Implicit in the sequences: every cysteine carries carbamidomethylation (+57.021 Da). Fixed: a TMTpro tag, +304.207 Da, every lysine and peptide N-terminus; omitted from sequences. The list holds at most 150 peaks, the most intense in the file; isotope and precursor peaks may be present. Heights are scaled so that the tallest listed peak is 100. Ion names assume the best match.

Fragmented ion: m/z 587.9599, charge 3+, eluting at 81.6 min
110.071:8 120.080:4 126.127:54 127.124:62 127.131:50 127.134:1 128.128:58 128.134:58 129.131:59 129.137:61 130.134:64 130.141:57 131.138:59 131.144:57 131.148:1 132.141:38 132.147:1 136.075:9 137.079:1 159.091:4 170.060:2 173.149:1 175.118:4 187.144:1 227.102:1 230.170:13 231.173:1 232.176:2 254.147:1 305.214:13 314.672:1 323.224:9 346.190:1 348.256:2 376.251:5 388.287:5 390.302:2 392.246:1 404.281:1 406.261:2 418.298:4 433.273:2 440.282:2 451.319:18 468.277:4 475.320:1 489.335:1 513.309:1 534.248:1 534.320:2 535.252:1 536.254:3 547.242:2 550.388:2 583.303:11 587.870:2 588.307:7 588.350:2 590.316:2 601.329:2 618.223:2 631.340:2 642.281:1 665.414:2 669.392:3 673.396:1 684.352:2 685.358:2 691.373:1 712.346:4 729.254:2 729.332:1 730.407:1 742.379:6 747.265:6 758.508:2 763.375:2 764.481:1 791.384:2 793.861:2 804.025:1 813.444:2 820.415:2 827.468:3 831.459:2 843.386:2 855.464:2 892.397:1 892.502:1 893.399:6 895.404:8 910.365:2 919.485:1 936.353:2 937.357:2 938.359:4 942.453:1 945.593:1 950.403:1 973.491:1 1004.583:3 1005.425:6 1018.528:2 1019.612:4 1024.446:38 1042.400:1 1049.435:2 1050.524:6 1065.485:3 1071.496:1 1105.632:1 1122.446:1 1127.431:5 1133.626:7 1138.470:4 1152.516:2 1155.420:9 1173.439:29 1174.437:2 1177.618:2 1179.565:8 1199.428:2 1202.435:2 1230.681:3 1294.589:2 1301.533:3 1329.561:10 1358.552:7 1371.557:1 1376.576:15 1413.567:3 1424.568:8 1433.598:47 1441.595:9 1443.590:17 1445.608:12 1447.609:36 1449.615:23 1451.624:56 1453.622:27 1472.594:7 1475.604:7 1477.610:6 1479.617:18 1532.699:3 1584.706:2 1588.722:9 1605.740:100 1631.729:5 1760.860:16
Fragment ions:
ion	m/z
y1	451.319
y3	669.392
y4	820.415
y5	919.485
y6	1050.524
y7	1179.565
y8	1294.589
b1	468.277
b2	583.303
b3	712.346
b4	843.386
b5	942.453
a1	440.282
a3	684.352
Imm-Y	136.075
tag ion	305.214
reporter	126.127
reporter	127.124
reporter	127.131
reporter	127.134
reporter	128.128
reporter	128.134
reporter	129.131
reporter	129.137
reporter	130.134
reporter	130.141
reporter	131.138
reporter	131.144
reporter	131.148
reporter	132.141
reporter	132.147
Imm-Y iso1	137.079
Ranking:
* YDEMVESMK with a sodium ion in place of a proton (+21.982 Da) (unlocalised) | 40%
Observed mass: 1760.858 Da

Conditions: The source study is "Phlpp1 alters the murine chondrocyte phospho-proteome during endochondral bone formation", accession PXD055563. The sample is from Mus musculus. Sample details: material: chondrocytes; extract: total protein (unenriched); fraction: 10. enzyme=trypsin. Spectrometer: Orbitrap Fusion Lumos.